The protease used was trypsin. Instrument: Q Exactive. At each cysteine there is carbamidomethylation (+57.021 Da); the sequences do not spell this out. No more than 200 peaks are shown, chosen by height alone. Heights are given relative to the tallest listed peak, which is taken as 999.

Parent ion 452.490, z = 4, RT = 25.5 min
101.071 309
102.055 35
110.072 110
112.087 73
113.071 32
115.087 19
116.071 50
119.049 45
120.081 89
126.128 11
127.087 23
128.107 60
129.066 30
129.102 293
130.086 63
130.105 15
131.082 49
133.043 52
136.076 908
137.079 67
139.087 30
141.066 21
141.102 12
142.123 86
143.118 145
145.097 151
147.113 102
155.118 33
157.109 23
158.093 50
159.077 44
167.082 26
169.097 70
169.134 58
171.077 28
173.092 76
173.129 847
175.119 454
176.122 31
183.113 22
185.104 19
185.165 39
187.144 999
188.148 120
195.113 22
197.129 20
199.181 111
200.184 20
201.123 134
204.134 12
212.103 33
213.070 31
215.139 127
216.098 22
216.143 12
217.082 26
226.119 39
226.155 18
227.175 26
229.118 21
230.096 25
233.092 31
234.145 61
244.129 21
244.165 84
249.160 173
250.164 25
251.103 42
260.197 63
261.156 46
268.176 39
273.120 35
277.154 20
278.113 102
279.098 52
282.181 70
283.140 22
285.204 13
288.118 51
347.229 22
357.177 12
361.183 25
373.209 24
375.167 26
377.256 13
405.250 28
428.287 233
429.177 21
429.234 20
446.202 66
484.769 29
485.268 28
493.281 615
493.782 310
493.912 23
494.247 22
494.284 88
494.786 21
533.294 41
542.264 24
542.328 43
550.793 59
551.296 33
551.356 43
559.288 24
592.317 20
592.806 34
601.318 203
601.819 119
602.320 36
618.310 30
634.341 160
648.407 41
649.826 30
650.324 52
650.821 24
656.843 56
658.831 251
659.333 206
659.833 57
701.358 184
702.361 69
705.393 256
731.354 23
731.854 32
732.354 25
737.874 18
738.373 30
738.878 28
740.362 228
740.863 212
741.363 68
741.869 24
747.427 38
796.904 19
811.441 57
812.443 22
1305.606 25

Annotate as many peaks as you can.
112.087: imm(R-NH3) | 131.082: internal-AS-CO | 136.076: imm(Y) | 137.079: imm(Y) iso1 | 141.066: internal-AS-H2O | 157.109: y1-H2O | 158.093: y1-NH3 | 159.077: internal-AS | 175.119: y1 | 176.122: y1 iso1 | 187.144: a2 | 188.148: a2 iso1 | 197.129: b2-H2O | 199.181: internal-LI-CO | 200.184: internal-LI-CO iso1 | 215.139: b2 | 216.098: internal-ASG | 216.143: b2 iso1 | 217.082: internal-DT | 226.119: internal-SGV-H2O | 227.175: internal-LI | 244.129: internal-SGV | 249.160: internal-IY-CO | 250.164: internal-IY-CO iso1 | 251.103: internal-YD-CO | 273.120: y2-NH3 | 277.154: internal-IY | 279.098: internal-YD | 285.204: internal-KR | 429.234: y8 2+ | 484.769: y9-NH3 2+ | 485.268: y9-NH3 2+ iso1 | 493.281: y9 2+ | 493.782: y9 2+ iso1 | 493.912: y13 3+ | 494.247: y13 3+ iso1 | 494.284: y9 2+ iso2 | 494.786: y9 2+ iso3 | 592.317: y11-H2O 2+ | 592.806: y11-NH3 2+ | 601.318: y11 2+ | 601.819: y11 2+ iso1 | 602.320: y11 2+ iso2 | 649.826: y12-H2O 2+ | 650.324: y12-NH3 2+ | 650.821: y12-NH3 2+ iso1 | 658.831: y12 2+ | 659.333: y12 2+ iso1 | 659.833: y12 2+ iso2 | 701.358: y7 | 702.361: y7 iso1 | 731.354: y13-H2O 2+ | 731.854: y13-NH3 2+ | 732.354: y13-NH3 2+ iso1 | 740.362: y13 2+ | 740.863: y13 2+ iso1 | 741.363: y13 2+ iso2 | 741.869: y13 2+ iso3 | 796.904: y14 2+

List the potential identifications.
* TLIYDDTKRASGVPDR (98%)